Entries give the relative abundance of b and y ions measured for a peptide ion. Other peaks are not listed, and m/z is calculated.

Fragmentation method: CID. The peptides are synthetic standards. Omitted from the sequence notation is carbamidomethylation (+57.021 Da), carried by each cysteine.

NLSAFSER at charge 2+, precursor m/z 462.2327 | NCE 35
[
175.119   1% = y1
228.134   36% = b2
304.162   1% = y2
305.153   1% = y5++
315.166   6% = b3
348.669   1% = y6++
386.203   3% = b4
391.194   6% = y3
405.211   3% = y7++
533.272   3% = b5
538.262   16% = y4
609.299   19% = y5
620.304   1% = b6
696.331   100% = y6
749.346   1% = b7
809.415   1% = y7
]

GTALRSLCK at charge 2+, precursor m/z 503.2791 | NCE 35
[
147.113   6% = y1
159.076   5% = b2
230.114   4% = b3
250.153   1% = b5++
254.133   1% = y4++
307.143   53% = y2
332.184   2% = y5++
343.198   4% = b4
350.211   7% = b7++
388.726   15% = y6++
420.228   7% = y3
424.245   62% = y7++
430.226   4% = b8++
474.768   21% = y8++
499.299   3% = b5
507.260   3% = y4
586.331   11% = b6
663.361   32% = y5
699.415   100% = b7
776.445   22% = y6
847.482   30% = y7
859.445   98% = b8
]

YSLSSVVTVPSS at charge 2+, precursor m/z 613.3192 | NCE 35
[
193.082   7% = y2
251.103   1% = b2
290.135   80% = y3
364.187   1% = b3
389.203   16% = y4
451.219   4% = b4
490.251   40% = y5
538.251   13% = b5
589.319   52% = y6
637.319   39% = b6
688.388   12% = y7
736.388   50% = b7
775.420   3% = y8
837.435   19% = b8
862.452   2% = y9
936.504   100% = b9
975.536   2% = y10
1033.556   32% = b10
1062.568   1% = y11
1120.589   3% = b11
]

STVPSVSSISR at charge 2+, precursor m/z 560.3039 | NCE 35
[
175.119   1% = y1
189.087   1% = b2
262.151   1% = y2
275.153   1% = y5++
288.155   6% = b3
368.203   1% = y7++
375.235   1% = y3
385.208   1% = b4
416.730   55% = y8++
462.267   3% = y4
466.264   23% = y9++
472.240   1% = b5
549.299   8% = y5
571.309   3% = b6
648.367   1% = y6
658.341   1% = b7
735.400   2% = y7
745.373   1% = b8
832.452   100% = y8
858.457   1% = b9
931.521   5% = y9
945.489   1% = b10
]

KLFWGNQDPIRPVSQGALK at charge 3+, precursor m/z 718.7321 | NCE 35
[
242.186   1% = b2
260.197   1% = y2
288.171   1% = b4++
302.177   1% = y6++
331.234   1% = y3
388.255   1% = y4
389.255   2% = b3
400.237   1% = y8++
437.732   1% = b7++
478.288   1% = y9++
495.246   1% = b8++
516.314   2% = y5
534.830   1% = y10++
575.334   4% = b4
583.356   100% = y11++
600.314   2% = b10++
603.346   1% = y6
632.355   3% = b5
640.870   3% = y12++
678.365   6% = b11++
702.414   5% = y7
726.891   1% = b12++
746.398   1% = b6
761.920   2% = y14++
776.425   2% = b13++
790.431   24% = y15++
799.467   5% = y8
874.457   2% = b7
883.970   33% = b15++
912.481   5% = b16++
948.000   21% = b17++
955.568   3% = y9
989.484   37% = b8
1068.652   1% = y10
1086.537   1% = b9
1165.705   5% = y11
1199.621   1% = b10
1280.732   1% = y12
1408.791   1% = y13
1452.775   1% = b12
1579.855   1% = y15
1638.875   1% = b14
1766.934   1% = b15
]

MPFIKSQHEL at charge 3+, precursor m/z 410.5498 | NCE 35
[
132.102   1% = y1
199.605   1% = y3++
229.101   3% = b2
261.145   2% = y2
263.635   1% = y4++
307.151   2% = y5++
309.178   1% = b5++
371.198   3% = y6++
376.169   1% = b3
398.203   2% = y3
416.723   1% = b7++
427.740   4% = y7++
489.253   1% = b4
526.262   1% = y4
549.774   100% = b9++
549.801   100% = y9++
613.294   4% = y5
617.348   1% = b5
704.380   1% = b6
741.389   3% = y6
832.439   1% = b7
854.473   2% = y7
969.497   1% = b8
1001.541   1% = y8
]

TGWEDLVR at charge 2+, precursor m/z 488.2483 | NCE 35
[
159.076   28% = b2
175.119   9% = y1
274.187   12% = y2
316.174   5% = y5++
345.156   31% = b3
387.271   14% = y3
409.214   100% = y6++
437.725   2% = y7++
474.198   16% = b4
502.298   41% = y4
589.225   8% = b5
631.341   96% = y5
702.309   5% = b6
801.378   10% = b7
817.420   37% = y6
874.442   9% = y7
]

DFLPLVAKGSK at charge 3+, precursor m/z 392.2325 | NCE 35
[
117.576   1% = y2++
146.087   1% = y3++
147.113   1% = y1
210.134   1% = y4++
234.145   2% = y2
263.103   13% = b2
291.166   1% = y3
295.187   1% = y6++
351.729   1% = y7++
376.187   12% = b3
400.255   38% = y8++
419.261   1% = y4
456.797   100% = y9++
471.276   2% = b9++
473.239   1% = b4
490.298   2% = y5
514.792   1% = b10++
530.332   6% = y10++
586.324   1% = b5
589.367   5% = y6
685.392   1% = b6
702.451   1% = y7
756.429   1% = b7
799.504   1% = y8
912.588   1% = y9
]

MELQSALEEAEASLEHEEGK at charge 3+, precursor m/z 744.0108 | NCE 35
[
261.090   59% = b2
300.143   2% = y5++
333.177   3% = y3
374.174   27% = b3
421.206   2% = y7++
462.219   6% = y4
464.722   3% = y8++
500.241   6% = y9++
502.233   17% = b4
564.762   3% = y10++
589.265   8% = b5
599.278   11% = y5
600.281   11% = y11++
660.302   12% = b6
664.802   20% = y12++
728.321   21% = y6
729.323   47% = y13++
773.386   9% = b7
785.865   100% = y14++
821.384   93% = y15++
841.405   9% = y7
884.907   4% = b16++
902.429   8% = b8
949.428   7% = b17++
999.474   11% = y9
1031.471   11% = b9
1042.460   18% = b19++
1102.509   2% = b10
1128.517   4% = y10
1199.554   3% = y11
1231.551   1% = b11
1302.588   1% = b12
1328.596   2% = y12
1389.620   1% = b13
1457.639   2% = y13
1570.723   1% = y14
1641.760   1% = y15
1728.792   1% = y16
1768.806   1% = b16
]

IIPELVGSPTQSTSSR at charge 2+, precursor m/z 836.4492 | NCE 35
[
262.151   1% = y2
324.228   1% = b3
349.183   1% = y3
432.215   1% = y8++
450.231   1% = y4
453.271   1% = b4
504.241   1% = y10++
537.263   2% = y5
566.355   3% = b5
610.318   1% = y12++
665.321   12% = y6
665.423   12% = b6
674.839   1% = y13++
722.445   6% = b7
723.365   100% = y14++
766.369   1% = y7
779.907   1% = y15++
809.477   7% = b8
863.422   14% = y8
906.529   1% = b9
950.454   9% = y9
1007.475   24% = y10
1007.577   24% = b10
1106.544   6% = y11
1135.636   1% = b11
1219.628   1% = y12
1222.668   1% = b12
1323.715   1% = b13
1348.670   1% = y13
1410.747   1% = b14
1445.723   2% = y14
1497.780   1% = b15
]

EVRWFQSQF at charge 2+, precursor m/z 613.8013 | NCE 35
[
229.118   3% = b2
294.145   7% = y2
359.687   1% = b5++
381.177   29% = y3
385.219   33% = b3
423.716   3% = b6++
467.233   9% = b7++
499.746   4% = y7++
509.235   17% = y4
531.262   100% = b8++
549.280   2% = y8++
571.299   7% = b4
656.304   7% = y5
718.367   20% = b5
842.383   26% = y6
846.426   52% = b6
933.458   17% = b7
998.484   8% = y7
1061.516   9% = b8
]

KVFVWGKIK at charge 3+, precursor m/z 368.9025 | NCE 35
[
147.113   7% = y1
188.123   2% = b3++
194.650   1% = y3++
223.160   11% = y4++
228.171   4% = b2
237.657   1% = b4++
260.197   5% = y2
316.200   53% = y5++
330.697   25% = b5++
359.208   5% = b6++
365.734   1% = y6++
375.239   11% = b3
388.292   6% = y3
439.268   68% = y7++
445.313   100% = y4
474.307   58% = b4
479.797   16% = b8++
488.803   100% = y8++
631.393   30% = y5
660.387   1% = b5
717.408   1% = b6
730.461   9% = y6
845.503   1% = b7
877.529   1% = y7
]

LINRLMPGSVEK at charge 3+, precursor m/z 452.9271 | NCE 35
[
147.113   4% = y1
188.116   1% = y3++
227.175   7% = b2
249.163   1% = b4++
260.142   2% = y5++
276.155   3% = y2
308.669   76% = y6++
341.218   2% = b3
371.226   77% = b6++
374.189   10% = y7++
375.224   19% = y3
419.752   7% = b7++
430.731   5% = y8++
448.263   31% = b8++
462.256   3% = y4
497.319   4% = b4
508.781   2% = y9++
519.277   3% = y5
541.313   2% = b10++
565.803   57% = y10++
605.834   4% = b11++
610.404   12% = b5
616.330   100% = y6
622.345   13% = y11++
741.444   25% = b6
747.371   17% = y7
860.455   1% = y8
]